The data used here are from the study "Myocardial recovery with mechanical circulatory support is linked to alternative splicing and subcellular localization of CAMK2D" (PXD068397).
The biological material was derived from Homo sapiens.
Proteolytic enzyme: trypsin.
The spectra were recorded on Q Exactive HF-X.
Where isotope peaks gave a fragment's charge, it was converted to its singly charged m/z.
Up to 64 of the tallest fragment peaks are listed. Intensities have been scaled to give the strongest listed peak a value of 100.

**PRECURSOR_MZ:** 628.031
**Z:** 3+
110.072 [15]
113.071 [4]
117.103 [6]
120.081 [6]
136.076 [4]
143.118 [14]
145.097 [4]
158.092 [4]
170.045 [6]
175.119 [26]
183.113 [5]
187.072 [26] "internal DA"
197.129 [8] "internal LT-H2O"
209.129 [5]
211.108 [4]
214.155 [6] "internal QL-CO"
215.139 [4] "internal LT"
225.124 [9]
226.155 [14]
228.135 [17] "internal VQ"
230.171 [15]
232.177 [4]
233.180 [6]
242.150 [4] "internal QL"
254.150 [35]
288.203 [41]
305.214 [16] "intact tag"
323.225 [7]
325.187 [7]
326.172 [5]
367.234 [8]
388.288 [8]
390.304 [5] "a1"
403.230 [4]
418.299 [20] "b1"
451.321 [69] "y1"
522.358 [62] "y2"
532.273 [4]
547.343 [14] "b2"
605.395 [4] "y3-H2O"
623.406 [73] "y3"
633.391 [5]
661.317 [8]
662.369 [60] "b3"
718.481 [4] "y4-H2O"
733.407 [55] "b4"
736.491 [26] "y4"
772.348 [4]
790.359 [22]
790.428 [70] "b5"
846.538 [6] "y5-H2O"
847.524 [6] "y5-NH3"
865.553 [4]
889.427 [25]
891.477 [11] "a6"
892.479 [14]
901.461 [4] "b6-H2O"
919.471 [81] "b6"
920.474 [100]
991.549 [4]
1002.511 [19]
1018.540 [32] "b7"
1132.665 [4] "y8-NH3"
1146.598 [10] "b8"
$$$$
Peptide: [TMTpro]-LEDAGEVQLTAK[TMTpro] (prob. 0.99)
Molecular formula: C70[13C]14H142N16[15N]4O27; Matched intensity: 60%; Protein: Titin (TTN, Q8WZ42); Observed mass: 1881.071 Da